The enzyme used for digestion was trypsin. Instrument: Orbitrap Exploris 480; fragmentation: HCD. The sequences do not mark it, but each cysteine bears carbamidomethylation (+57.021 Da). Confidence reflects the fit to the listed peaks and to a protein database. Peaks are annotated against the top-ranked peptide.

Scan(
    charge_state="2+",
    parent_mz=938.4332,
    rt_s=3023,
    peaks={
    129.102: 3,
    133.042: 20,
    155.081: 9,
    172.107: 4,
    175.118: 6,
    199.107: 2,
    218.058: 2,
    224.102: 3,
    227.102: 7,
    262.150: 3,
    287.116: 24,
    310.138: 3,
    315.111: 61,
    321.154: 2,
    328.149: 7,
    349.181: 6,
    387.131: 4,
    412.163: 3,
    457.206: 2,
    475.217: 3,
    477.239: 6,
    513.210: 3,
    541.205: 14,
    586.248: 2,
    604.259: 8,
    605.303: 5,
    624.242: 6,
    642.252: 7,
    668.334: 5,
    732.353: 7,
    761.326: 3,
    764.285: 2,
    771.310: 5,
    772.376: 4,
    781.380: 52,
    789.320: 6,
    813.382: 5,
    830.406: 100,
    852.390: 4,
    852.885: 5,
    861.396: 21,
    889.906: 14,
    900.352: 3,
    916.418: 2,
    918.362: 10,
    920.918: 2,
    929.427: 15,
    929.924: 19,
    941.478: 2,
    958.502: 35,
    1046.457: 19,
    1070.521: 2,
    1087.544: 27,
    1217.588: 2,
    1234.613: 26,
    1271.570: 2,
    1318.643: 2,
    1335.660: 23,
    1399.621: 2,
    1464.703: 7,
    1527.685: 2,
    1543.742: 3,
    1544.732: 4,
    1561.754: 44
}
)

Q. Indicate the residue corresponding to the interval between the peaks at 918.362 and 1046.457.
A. The distance between the peaks is 128.095, which fits the residue mass of lysine (K), 128.095.

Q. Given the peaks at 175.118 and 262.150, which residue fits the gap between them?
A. The gap comes to 87.032. The residue that fits is serine (S), residue mass 87.032.

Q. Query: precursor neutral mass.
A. Multiplying (m/z − 1.00728) by 2 gives a neutral mass of 1874.852 Da.

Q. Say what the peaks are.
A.
imm. C(cam): 133.042
b2: 155.081
y1: 175.118
PE-CO internal: 199.107
GC internal: 218.058
PE internal: 227.102
y2: 262.150
a3: 287.116
PET-H2O internal: 310.138
b3: 315.111
PET internal: 328.149
y3: 349.181
CPE internal: 387.131
b4: 412.163
PETF internal: 475.217
y4: 477.239
a5: 513.210
b5: 541.205
PETFE internal: 604.259
y5: 605.303
b6-H2O: 624.242
b6: 642.252
y11(2+): 668.334
PETFEK internal: 732.353
a7: 761.326
b7-H2O: 771.310
y13-H2O(2+): 772.376
y13(2+): 781.380
b7: 789.320
y7-NH3: 813.382
y7: 830.406
y14-H2O(2+): 852.390
y14-NH3(2+): 852.885
y14(2+): 861.396
y15(2+): 889.906
b8-H2O: 900.352
b8: 918.362
parent-H2O(2+): 929.427
parent-NH3(2+): 929.924
y8-NH3: 941.478
y8: 958.502
b9: 1046.457
y9-NH3: 1070.521
y9: 1087.544
y10-NH3: 1217.588
y10: 1234.613
b11: 1271.570
y11-NH3: 1318.643
y11: 1335.660
b12: 1399.621
y12: 1464.703
b13: 1527.685
y13-H2O: 1543.742
y13-NH3: 1544.732
y13: 1561.754

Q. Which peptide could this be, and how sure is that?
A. PGCPETFEKPQQQSSR (99%)

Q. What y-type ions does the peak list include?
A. y1, y2, y3, y4, y5, y7, y8, y9, y10, y11, y12, y13, y14 and y15.

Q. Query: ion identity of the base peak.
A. m/z 830.406 corresponds to y7, i.e. the last 7 residues (PQQQSSR), charge 1+.

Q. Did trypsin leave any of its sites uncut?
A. Zero missed sites.